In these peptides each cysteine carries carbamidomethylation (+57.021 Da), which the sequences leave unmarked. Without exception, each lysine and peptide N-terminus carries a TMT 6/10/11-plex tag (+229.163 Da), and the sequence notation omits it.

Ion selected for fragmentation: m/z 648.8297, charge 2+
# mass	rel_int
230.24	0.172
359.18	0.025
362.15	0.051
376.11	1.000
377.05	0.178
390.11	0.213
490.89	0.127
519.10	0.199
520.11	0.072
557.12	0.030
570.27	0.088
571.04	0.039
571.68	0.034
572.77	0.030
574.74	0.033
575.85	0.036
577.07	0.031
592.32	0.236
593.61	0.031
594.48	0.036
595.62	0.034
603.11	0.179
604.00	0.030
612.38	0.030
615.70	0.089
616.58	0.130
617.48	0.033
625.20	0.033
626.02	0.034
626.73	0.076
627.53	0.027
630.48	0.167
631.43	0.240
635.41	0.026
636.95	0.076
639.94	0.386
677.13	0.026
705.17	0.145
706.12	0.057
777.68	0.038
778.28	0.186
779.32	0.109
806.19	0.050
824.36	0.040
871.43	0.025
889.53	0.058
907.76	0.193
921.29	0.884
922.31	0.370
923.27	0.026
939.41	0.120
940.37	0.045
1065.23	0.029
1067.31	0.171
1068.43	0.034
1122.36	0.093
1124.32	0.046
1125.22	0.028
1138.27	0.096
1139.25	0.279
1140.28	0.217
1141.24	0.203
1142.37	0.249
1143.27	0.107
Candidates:
* CEGETDK	0.99
PTMs: only the fixed ones
Chemical formula: C47[13C]8H91N11[15N]2O20S
Explained intensity: 51%
Cleavages seen: 5 of 6
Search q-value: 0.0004
Organism: Mus musculus
Measured neutral mass: 1295.645 Da
Assigned peaks: 376.11 = y1+, 592.32 = y3+, 778.28 = y5+, 390.11 = b1+, 519.10 = b2+, 705.17 = b4+, 806.19 = b5+, 921.29 = b6+, 359.18 = y1-NH3+, 362.15 = a1+, 639.94 = p-H2O++, 377.05 = y1+ 13C, 520.11 = b2+ 13C, 706.12 = b4+ 13C, 779.32 = y5+ 13C, 922.31 = b6+ 13C

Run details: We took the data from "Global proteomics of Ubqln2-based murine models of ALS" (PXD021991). The study covers Homo sapiens and Mus musculus. Sample conditions: material: hippocampus; tmt channels: Ubqln2 knockout and wild type littermates mixed; method: TMT10-plex SPS-MS3, Orbitrap Fusion; fraction: 5. The digesting enzyme was trypsin. Fragmentation was done with CID. Fragments were measured at unit resolution, so match them within 0.5 m/z.